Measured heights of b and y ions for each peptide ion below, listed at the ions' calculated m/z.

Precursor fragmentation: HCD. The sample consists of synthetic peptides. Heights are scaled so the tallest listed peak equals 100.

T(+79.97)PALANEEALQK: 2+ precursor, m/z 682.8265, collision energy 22
147.113	12	y1
275.171	10	y2
279.074	20	b2
350.111	18	b3
388.255	7	y3
459.293	11	y4
463.195	33	b4
508.275	4	y9++
534.232	10	b5
543.793	26	y10++
588.335	22	y5
592.320	59	y11++
717.378	11	y6
831.421	47	y7
902.458	100	y8
1015.542	85	y9
1086.579	22	y10
1090.482	4	b10
1183.632	13	y11
1218.540	5	b11

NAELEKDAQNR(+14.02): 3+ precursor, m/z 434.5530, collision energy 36
186.087	15	b2
189.135	46	y1
303.178	24	y2
315.130	9	b3
373.201	32	y6++
431.236	26	y3
437.723	6	y7++
494.265	11	y8++
502.273	64	y4
617.300	100	y5
745.395	33	y6
874.438	24	y7

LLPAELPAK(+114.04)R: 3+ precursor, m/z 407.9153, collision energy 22
175.119	1	y1
227.175	16	b2
293.177	12	y4++
349.719	1	y5++
417.257	2	y2
449.759	1	y7++
488.294	4	y3
498.285	100	y8++
524.308	4	b5
554.827	2	y9++
585.347	36	y4
698.431	6	y5
827.473	7	y6
898.510	4	y7

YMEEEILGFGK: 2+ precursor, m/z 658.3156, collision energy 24
147.113	2	y1
204.134	13	y2
261.158	2	y5++
295.111	40	b2
351.203	5	y3
408.224	22	y4
424.154	11	b3
511.264	2	y9++
521.308	15	y5
553.196	4	b4
576.784	7	y10++
634.392	11	y6
682.239	5	b5
763.435	13	y7
795.323	5	b6
892.477	29	y8
908.407	3	b7
965.428	2	b8
1021.520	100	y9
1112.497	3	b9
1152.561	16	y10

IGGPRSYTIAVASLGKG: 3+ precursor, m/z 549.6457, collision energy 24
171.113	16	b2
204.134	5	y2
228.134	1	b3
261.156	20	y3
266.658	2	y6++
316.192	11	y7++
351.711	8	y8++
374.240	11	y4
408.253	4	y9++
416.719	15	b8++
461.272	52	y5
473.261	26	b9++
508.780	56	b10++
532.309	100	y6
558.314	21	b11++
568.320	1	b6
593.833	9	b12++
631.377	62	y7
637.349	3	b13++
702.414	60	y8
710.401	2	y14++
731.383	7	b7
767.423	22	y16++
832.431	49	b8
916.546	1	y10
945.515	25	b9
1016.552	34	b10
1115.621	2	b11

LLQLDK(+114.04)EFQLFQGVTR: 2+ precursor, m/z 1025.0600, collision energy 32
175.119	15	y1
227.175	23	b2
276.167	23	y2
355.234	55	b3
375.235	5	y3
432.257	45	y4
468.318	7	b4
560.315	37	y5
583.345	6	b5
707.383	68	y6
791.405	7	y12++
820.468	58	y7
825.483	10	b6
847.947	8	y13++
911.976	6	y14++
948.526	63	y8
954.525	6	b7
1095.595	100	y9
1101.594	7	b8
1224.637	89	y10
1342.737	6	b10
1466.775	52	y11
1581.802	57	y12
1694.886	35	y13

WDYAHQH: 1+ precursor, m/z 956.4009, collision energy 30
284.135	29	y2
302.114	23	b2
421.194	67	y3
465.177	21	b3
492.231	22	y4
536.214	13	b4
655.295	44	y5
673.273	100	b5
801.331	94	b6

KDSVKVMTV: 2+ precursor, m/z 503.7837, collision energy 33
118.086	21	y1
219.134	100	y2
244.129	26	b2
331.161	5	b3
350.174	8	y3
394.720	6	b7++
430.230	32	b4
445.244	15	b8++
558.325	24	b5
577.338	24	y5
657.393	29	b6
676.406	5	y6
763.438	24	y7
788.433	34	b7
878.465	32	y8
889.481	8	b8

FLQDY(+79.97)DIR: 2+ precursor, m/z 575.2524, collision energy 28
175.119	21	y1
261.160	40	b2
288.203	98	y2
381.147	3	y5++
389.218	7	b3
403.230	7	y3
445.176	36	y6++
501.718	23	y7++
504.245	3	b4
646.260	29	y4
761.287	100	y5
862.302	4	b6
889.345	32	y6
1002.429	20	y7

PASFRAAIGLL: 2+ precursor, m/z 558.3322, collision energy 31
132.102	29	y1
169.097	21	b2
245.186	20	y2
256.129	4	b3
302.207	6	y3
315.672	2	b6++
351.190	20	b7++
407.732	14	b8++
415.292	3	y4
436.243	48	b9++
492.785	16	b10++
559.299	5	b5
630.336	2	b6
701.373	26	b7
713.467	3	y7
814.457	27	b8
860.535	6	y8
871.478	100	b9
947.567	40	y9
984.562	35	b10
1018.604	21	y10

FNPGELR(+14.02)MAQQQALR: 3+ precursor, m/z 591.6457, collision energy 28
262.119	9	b2
487.299	1	y4
614.851	6	y10++
615.357	4	y5
679.372	3	y11++
707.883	12	y12++
756.409	100	y13++
813.431	3	y14++